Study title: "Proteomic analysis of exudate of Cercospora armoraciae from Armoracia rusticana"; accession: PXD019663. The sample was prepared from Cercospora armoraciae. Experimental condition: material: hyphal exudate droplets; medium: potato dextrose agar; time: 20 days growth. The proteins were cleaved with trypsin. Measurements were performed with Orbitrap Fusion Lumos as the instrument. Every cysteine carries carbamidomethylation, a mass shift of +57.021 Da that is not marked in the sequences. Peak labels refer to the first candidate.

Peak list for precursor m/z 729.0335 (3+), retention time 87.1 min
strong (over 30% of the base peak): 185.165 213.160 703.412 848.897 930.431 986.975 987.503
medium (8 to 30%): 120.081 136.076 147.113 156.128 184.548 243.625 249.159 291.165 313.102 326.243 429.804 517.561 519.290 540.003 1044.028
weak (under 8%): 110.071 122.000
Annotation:
Imm-Y: 136.076
a2+: 185.165
b2+: 213.160
b3+: 326.243
y5+: 519.290
y7+: 703.412
y17++: 848.897
y18++: 930.431
y19++: 986.975
Match: VLLYTNQGPSGNTDALTVSGR plus a sodium ion in place of a proton (+21.982 Da), site not determined - possible, 40%
Neutral mass: 2184.079 Da